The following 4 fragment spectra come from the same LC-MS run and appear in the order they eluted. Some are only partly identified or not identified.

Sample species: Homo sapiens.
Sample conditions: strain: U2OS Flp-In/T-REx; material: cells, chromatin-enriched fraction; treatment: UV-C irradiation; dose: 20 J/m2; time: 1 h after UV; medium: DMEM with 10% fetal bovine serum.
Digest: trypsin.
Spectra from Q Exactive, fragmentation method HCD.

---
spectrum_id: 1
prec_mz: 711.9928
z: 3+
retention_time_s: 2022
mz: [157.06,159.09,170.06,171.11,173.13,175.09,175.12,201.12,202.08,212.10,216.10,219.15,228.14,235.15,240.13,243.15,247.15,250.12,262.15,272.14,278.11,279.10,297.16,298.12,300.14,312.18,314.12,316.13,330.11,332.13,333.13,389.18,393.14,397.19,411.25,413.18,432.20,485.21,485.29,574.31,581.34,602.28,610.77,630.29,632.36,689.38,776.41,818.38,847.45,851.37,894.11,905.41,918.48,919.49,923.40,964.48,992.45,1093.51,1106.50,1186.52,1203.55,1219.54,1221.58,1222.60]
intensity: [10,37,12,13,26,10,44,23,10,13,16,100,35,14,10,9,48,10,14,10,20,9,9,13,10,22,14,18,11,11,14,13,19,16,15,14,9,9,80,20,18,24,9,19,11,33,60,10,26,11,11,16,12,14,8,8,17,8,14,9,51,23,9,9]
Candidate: unknown
Neutral mass: 2132.957 Da

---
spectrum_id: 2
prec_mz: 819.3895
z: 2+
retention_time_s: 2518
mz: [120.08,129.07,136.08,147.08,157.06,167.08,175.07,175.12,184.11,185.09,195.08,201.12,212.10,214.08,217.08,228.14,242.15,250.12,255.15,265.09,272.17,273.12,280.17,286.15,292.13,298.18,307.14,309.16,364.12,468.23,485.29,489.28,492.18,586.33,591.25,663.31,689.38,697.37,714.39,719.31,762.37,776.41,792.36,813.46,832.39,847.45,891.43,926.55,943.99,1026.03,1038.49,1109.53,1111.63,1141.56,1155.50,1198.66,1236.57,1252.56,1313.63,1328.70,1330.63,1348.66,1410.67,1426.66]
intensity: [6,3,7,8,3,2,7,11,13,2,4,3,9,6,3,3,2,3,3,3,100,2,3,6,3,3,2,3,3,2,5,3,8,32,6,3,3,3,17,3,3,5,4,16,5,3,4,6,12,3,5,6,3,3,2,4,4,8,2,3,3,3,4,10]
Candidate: NPP[Oxidation]GFAFVEFEDPR (0.75)
Neutral mass: 1636.764 Da
Fragment annotation: 175.12 = y1, 272.17 = y2, 663.31 = y5, 792.36 = y6, 891.43 = y7, 1038.49 = y8, 1109.53 = y9, 1313.63 = y11, 1426.66 = y12, 762.37 = y13(2+), 212.10 = b2, 255.15 = y2-NH3, 195.08 = b2-NH3, 307.14 = b3-H2O, 184.11 = a2, 120.08 = immonium F

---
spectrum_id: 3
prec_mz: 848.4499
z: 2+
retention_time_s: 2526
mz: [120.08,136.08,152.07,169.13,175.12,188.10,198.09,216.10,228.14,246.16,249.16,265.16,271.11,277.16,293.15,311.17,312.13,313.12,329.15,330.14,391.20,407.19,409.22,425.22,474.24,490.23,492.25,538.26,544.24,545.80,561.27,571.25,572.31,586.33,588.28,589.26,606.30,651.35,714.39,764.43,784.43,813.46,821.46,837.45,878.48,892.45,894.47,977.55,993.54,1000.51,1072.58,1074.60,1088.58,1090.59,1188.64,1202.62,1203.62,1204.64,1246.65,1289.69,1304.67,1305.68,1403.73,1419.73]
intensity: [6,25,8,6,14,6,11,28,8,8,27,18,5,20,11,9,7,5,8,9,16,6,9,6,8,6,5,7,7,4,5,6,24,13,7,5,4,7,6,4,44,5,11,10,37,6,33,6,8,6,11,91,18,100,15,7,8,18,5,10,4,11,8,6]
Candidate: YLNTNP[Oxidation]VGGLLEYAR (0.70)
Neutral mass: 1694.885 Da
Fragment annotation: 175.12 = y1, 246.16 = y2, 409.22 = y3, 538.26 = y4, 651.35 = y5, 764.43 = y6, 821.46 = y7, 878.48 = y8, 977.55 = y9, 1090.59 = y10, 545.80 = y10(2+), 1204.64 = y11, 1305.68 = y12, 1419.73 = y13, 277.16 = b2, 391.20 = b3, 492.25 = b4, 606.30 = b5, 1072.58 = y10-H2O, 474.24 = b4-H2O, 588.28 = b5-H2O, 589.26 = b5-NH3, 249.16 = a2, 188.10 = NT-CO internal, 198.09 = NT-H2O internal, 216.10 = NT internal, 228.14 = LN internal, 312.13 = NTN-H2O internal, 330.14 = NTN internal, 136.08 = immonium Y

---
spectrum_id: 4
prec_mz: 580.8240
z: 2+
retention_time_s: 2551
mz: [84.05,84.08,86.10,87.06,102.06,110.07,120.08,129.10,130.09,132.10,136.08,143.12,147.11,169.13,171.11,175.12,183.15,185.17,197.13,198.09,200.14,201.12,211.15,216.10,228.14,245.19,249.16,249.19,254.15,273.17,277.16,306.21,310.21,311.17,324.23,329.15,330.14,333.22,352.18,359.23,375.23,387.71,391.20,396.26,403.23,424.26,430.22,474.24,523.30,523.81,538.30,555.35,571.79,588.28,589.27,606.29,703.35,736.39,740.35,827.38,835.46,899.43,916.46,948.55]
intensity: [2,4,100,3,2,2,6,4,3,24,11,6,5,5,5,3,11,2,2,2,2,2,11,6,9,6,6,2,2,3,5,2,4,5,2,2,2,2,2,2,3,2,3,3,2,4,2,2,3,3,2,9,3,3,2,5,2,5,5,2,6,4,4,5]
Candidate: YLNTNPVGGLL (0.99)
Mods: none
Formula: C53H85N13O16
Error: +8.4 ppm
Explained intensity: 67%
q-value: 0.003
From protein: Double-stranded RNA-specific adenosine deaminase (ADAR, P55265)
Neutral mass: 1159.633 Da
Specificity: one end was not made by the enzyme
Fragment annotation: 132.10 = y1, 245.19 = y2, 359.23 = y4, 555.35 = y6, 277.16 = b2, 391.20 = b3, 606.29 = b5, 703.35 = b6, 916.46 = b9, 474.24 = b4-H2O, 588.28 = b5-H2O, 589.27 = b5-NH3, 899.43 = b9-NH3, 249.16 = a2, 143.12 = GL-CO internal, 169.13 = PV-CO internal, 171.11 = GL internal, 197.13 = PV internal, 198.09 = NT-H2O internal, 200.14 = LN-CO internal, 216.10 = NT internal, 228.14 = LN internal, 254.15 = PVG internal, 311.17 = NPV internal, 330.14 = NTN internal, 424.26 = PVGGL internal, 86.10 = immonium L/I, 87.06 = immonium N, 136.08 = immonium Y